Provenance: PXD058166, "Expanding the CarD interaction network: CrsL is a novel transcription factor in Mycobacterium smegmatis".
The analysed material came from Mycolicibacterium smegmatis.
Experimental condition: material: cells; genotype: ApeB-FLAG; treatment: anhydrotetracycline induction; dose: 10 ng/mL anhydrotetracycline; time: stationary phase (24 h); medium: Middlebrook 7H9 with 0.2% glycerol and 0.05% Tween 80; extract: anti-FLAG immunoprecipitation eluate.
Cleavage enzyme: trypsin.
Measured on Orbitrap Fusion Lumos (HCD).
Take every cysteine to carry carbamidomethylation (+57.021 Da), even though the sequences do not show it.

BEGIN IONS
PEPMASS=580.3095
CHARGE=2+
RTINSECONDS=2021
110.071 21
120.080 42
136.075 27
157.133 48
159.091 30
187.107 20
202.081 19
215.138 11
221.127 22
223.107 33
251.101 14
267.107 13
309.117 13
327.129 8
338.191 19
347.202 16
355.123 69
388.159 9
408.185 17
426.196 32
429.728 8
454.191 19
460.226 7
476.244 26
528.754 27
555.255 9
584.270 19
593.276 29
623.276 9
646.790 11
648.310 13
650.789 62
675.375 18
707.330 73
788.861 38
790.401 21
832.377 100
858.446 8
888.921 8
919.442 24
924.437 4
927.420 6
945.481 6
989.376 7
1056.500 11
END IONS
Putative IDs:
1. TLSPITSMPGR 0.90
Mods: none; Molecular formula: C49H86N14O16S; Precursor mass error: -1.9 ppm; Bond coverage: 4 of 10; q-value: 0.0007; Precursor neutral mass: 1158.604 Da; Order not fixed by the main ion series: T1-L2, P4-I5, T6-S7, M8-R11
Marked peaks: 648.310 y6 | 215.138 b2 | 429.728 y8++ | 858.446 y8 | 460.226 y4 | 945.481 y9